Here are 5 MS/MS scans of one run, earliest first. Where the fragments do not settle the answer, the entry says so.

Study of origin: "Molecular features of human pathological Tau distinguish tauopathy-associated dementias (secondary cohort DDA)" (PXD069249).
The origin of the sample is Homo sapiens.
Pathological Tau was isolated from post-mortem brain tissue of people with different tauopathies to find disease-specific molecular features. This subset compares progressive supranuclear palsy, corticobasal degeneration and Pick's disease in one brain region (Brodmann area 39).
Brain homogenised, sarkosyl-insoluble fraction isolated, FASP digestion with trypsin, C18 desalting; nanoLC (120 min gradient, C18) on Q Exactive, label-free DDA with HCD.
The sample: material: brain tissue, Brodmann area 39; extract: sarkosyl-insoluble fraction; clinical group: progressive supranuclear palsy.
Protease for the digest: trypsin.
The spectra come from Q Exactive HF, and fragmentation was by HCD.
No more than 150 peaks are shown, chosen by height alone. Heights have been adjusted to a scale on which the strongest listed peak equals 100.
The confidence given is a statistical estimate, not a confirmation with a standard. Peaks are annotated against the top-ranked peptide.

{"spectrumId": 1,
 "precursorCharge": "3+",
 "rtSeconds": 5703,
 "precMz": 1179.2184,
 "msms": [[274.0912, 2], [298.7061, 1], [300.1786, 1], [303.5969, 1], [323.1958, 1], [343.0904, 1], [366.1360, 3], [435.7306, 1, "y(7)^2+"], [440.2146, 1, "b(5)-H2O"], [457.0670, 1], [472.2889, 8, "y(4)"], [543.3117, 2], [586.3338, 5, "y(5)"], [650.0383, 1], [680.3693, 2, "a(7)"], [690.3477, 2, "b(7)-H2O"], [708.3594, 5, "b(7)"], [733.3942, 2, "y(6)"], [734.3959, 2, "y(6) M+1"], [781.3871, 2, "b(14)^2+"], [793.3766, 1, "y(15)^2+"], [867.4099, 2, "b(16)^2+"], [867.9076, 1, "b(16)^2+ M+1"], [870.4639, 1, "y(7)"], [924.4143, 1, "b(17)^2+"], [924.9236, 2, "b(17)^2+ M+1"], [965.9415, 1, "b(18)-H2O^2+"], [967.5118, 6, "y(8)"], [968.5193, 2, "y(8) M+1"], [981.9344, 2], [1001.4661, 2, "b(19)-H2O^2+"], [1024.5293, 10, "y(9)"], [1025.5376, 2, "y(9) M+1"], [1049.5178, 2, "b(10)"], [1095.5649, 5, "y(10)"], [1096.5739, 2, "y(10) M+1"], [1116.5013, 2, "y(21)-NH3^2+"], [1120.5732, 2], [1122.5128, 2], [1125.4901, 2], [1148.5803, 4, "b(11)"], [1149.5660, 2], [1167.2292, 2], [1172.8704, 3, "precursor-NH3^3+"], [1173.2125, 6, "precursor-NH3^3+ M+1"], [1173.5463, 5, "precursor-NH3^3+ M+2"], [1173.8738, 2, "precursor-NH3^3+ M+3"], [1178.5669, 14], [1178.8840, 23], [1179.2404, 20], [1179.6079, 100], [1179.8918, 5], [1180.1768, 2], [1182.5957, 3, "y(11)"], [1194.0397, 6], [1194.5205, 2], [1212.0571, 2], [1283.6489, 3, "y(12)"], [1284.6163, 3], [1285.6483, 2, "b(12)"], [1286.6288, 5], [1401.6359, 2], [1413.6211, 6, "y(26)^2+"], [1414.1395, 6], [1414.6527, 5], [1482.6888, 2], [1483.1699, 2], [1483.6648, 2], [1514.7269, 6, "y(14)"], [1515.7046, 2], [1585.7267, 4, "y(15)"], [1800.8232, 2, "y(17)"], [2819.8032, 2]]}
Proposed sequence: GLTEGLHGFHVHEFGDNTAGC[Propionamide]TSAGPHFNPLSR with an M+2 precursor
Confidence: high
Close rivals: none close
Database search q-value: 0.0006
Order taken from the database: G1-H7, G8-H10, E13-F14, G15-D16, G20-C21, P30-R33

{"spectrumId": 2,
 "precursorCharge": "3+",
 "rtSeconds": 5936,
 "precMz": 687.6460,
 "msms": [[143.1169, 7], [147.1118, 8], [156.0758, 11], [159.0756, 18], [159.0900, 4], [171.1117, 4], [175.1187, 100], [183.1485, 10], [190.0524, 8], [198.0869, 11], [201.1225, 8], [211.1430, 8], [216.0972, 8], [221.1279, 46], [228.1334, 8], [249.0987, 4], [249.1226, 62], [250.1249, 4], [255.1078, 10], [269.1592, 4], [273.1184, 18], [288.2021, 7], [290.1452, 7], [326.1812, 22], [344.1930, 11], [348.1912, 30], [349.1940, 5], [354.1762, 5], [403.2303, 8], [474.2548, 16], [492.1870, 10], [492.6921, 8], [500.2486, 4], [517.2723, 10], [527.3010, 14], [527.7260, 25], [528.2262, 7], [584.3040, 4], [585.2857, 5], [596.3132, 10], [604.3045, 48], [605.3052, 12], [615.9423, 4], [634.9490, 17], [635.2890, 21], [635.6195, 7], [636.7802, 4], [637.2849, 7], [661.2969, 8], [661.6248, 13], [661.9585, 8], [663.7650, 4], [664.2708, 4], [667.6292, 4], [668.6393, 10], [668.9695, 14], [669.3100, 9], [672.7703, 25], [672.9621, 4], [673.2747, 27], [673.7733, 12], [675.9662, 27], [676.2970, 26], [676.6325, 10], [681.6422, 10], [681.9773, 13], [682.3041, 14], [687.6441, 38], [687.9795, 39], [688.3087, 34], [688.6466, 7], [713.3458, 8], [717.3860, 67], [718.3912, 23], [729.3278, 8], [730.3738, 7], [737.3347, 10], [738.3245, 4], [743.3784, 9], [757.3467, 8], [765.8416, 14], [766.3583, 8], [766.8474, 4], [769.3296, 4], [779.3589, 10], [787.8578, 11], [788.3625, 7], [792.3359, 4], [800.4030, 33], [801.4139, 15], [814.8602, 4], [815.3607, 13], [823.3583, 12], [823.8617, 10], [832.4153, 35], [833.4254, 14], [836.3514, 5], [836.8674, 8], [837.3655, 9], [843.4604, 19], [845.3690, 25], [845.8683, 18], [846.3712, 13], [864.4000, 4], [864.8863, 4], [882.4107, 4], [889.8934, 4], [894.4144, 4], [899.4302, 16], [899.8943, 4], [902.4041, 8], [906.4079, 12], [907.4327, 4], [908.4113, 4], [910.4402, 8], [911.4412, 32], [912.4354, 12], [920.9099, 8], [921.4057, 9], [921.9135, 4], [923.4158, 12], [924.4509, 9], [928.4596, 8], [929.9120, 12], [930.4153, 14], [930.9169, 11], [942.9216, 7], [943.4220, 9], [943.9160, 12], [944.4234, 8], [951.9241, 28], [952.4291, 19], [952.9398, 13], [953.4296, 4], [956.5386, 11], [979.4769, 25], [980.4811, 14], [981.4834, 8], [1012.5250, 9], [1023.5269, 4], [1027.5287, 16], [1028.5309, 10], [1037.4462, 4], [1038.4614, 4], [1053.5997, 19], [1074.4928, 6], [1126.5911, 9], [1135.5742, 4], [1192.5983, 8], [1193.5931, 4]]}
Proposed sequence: unassigned

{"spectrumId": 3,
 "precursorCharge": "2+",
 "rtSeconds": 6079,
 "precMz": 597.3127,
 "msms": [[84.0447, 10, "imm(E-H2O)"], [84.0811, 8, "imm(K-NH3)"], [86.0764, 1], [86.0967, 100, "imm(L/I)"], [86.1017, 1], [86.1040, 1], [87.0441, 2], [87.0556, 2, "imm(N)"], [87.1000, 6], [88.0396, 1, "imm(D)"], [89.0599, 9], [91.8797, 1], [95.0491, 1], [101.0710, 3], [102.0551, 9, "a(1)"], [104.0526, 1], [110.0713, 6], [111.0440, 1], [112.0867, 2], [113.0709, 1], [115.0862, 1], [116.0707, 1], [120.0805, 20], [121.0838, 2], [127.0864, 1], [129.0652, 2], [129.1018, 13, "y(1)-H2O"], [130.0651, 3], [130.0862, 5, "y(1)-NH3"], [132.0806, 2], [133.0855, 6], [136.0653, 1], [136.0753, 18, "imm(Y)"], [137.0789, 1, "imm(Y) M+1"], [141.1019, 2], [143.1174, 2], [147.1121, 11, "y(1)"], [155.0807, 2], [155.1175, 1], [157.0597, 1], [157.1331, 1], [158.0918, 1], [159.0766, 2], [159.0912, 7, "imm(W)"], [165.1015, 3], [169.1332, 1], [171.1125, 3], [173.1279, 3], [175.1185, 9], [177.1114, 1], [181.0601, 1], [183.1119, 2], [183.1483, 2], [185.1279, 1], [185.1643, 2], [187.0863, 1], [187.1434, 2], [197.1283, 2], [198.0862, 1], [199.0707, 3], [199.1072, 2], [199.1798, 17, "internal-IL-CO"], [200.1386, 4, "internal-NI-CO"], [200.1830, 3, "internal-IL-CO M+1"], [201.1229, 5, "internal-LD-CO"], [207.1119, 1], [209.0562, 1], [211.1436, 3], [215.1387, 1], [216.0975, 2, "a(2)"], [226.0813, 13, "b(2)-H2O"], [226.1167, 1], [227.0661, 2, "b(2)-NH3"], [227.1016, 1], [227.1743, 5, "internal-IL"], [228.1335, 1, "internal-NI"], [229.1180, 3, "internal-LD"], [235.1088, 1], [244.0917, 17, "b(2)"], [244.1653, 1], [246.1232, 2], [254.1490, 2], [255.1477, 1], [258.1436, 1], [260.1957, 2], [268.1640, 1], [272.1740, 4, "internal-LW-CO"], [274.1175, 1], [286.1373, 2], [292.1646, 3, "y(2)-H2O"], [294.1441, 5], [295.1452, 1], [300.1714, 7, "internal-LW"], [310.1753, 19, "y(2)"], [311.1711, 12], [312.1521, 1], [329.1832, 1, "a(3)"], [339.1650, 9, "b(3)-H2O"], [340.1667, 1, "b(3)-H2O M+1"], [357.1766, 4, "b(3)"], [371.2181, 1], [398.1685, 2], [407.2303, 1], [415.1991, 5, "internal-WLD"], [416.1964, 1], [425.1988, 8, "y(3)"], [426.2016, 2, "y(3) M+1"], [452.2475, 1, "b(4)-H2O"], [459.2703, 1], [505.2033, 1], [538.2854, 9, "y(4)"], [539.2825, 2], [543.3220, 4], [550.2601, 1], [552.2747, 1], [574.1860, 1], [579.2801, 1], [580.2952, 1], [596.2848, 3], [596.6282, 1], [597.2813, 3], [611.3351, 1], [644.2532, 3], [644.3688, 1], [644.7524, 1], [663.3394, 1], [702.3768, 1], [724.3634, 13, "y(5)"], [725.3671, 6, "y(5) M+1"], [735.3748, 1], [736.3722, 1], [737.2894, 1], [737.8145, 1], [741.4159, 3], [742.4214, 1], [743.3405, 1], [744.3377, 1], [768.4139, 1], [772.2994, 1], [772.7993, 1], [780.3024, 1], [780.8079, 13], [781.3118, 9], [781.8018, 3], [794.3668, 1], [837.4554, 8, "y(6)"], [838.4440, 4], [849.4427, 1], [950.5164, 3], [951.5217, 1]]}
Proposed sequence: ENILWLDYK
Confidence: very high
Close rivals: none close
Error: -1.7 ppm
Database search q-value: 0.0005
Order taken from the database: E1-N2

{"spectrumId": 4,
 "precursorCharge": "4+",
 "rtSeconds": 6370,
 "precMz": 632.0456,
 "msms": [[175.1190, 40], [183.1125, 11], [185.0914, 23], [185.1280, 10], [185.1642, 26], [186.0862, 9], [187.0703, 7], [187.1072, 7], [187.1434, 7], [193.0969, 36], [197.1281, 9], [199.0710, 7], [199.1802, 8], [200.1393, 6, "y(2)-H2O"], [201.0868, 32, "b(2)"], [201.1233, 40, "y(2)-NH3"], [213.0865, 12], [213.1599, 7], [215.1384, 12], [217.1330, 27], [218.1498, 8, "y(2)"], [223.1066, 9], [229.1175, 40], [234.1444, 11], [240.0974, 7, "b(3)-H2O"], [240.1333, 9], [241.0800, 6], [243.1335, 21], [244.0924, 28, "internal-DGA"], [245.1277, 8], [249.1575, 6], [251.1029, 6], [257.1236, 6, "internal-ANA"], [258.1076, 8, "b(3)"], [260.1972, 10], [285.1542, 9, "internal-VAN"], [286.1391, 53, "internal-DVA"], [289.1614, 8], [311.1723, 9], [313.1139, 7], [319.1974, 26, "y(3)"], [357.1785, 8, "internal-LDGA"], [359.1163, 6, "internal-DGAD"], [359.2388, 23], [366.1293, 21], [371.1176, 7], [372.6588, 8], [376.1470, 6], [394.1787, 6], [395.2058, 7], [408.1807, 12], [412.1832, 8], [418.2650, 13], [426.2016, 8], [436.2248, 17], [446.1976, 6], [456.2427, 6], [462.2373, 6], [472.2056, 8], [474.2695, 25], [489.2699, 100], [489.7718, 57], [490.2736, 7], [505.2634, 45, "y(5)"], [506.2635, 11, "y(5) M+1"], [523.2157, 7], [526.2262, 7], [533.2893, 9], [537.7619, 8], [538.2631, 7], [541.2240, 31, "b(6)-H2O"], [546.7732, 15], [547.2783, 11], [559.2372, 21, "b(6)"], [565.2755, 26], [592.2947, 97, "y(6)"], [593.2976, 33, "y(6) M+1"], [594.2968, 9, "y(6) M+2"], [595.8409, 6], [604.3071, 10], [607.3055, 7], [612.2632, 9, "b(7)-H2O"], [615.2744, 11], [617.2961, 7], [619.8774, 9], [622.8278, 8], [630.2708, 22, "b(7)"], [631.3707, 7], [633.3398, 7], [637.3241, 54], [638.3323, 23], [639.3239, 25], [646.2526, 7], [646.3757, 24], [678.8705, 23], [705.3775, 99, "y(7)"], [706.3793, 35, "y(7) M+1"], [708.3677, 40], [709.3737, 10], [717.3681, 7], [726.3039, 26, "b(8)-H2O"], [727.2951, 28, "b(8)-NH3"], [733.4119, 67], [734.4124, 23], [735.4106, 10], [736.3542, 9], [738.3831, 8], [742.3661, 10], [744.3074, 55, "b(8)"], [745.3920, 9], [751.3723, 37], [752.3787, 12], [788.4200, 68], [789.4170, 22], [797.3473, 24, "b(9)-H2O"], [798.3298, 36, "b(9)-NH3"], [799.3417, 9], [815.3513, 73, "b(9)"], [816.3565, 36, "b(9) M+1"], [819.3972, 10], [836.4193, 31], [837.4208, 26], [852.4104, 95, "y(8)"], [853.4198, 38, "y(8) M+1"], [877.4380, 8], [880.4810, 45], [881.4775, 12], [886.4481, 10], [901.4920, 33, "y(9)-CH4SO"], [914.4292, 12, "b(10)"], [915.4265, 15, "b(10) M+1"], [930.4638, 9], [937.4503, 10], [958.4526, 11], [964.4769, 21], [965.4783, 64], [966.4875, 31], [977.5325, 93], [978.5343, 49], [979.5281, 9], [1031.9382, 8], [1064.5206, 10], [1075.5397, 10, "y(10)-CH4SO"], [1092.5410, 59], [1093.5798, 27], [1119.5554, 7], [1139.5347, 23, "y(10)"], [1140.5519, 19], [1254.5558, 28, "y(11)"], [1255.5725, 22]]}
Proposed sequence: AEGSDVANAVLDGADC[Propionamide]IM[Oxidation]LSGETAK with an M+1 precursor
Confidence: very high
Close rivals: none close
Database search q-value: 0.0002
Order taken from the database: A1-E2, S4-V6, L11-A14, C16-I17, G21-E22, A24-K25

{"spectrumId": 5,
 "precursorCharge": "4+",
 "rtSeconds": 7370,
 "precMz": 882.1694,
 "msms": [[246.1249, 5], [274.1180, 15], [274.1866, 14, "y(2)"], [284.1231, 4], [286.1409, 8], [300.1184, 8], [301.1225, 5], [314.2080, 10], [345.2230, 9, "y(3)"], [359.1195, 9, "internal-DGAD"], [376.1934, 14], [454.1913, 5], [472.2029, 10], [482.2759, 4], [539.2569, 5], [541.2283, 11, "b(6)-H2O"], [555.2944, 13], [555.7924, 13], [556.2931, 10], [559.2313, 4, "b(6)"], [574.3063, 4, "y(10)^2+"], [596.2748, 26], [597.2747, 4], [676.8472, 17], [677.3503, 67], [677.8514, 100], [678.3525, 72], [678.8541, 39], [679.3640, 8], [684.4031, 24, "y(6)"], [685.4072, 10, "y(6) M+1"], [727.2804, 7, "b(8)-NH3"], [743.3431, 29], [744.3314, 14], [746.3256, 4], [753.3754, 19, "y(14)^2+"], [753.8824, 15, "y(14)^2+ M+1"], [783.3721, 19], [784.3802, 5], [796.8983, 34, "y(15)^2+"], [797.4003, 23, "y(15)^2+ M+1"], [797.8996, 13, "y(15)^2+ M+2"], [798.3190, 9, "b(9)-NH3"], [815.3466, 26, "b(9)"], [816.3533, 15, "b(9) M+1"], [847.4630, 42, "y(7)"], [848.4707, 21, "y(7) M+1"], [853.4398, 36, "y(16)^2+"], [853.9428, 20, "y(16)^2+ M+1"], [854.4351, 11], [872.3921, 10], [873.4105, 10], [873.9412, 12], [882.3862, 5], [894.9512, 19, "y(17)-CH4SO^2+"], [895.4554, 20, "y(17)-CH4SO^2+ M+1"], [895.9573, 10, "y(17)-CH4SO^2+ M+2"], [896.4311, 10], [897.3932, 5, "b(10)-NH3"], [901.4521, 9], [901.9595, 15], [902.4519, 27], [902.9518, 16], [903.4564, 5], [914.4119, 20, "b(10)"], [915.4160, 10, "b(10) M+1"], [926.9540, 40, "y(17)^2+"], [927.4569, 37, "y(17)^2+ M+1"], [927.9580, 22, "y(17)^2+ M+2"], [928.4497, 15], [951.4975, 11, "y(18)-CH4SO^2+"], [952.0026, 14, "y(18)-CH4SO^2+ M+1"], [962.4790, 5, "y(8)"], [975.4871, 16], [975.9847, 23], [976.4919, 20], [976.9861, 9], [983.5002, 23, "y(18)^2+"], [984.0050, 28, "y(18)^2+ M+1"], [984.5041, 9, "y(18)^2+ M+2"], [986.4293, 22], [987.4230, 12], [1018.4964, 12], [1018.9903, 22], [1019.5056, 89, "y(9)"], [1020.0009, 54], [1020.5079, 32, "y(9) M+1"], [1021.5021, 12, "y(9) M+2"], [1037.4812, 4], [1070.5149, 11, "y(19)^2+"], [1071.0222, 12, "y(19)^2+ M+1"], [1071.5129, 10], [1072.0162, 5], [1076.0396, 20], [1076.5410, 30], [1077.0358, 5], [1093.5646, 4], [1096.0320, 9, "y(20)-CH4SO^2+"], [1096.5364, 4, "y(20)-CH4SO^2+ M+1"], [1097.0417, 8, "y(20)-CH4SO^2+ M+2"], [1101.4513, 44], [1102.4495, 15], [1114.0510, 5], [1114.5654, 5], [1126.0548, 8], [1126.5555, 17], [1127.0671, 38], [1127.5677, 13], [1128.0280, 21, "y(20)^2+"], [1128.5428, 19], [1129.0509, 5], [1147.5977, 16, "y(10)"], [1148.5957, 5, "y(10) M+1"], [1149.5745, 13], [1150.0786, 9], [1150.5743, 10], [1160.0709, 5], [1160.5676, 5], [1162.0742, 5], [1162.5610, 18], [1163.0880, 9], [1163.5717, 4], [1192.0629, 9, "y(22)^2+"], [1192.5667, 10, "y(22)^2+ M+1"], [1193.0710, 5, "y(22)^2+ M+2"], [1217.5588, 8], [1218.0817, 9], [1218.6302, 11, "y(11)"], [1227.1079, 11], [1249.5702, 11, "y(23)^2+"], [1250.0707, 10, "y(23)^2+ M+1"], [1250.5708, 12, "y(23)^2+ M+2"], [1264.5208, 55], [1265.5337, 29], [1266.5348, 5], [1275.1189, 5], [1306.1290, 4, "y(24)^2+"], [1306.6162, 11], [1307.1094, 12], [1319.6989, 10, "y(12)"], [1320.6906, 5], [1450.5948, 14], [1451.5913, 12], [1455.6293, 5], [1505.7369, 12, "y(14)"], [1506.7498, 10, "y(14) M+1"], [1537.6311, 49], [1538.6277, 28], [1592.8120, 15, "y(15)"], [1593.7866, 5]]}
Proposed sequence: AEGSDVANAVLDGADC[Propionamide]IM[Oxidation]LSGETAKGDYPLEAVR with an M+1 precursor
Confidence: very high
Close rivals: none close
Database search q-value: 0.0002
Order taken from the database: A1-V6, A7-A9, G13-A14, G21-E22, P29-E31, V33-R34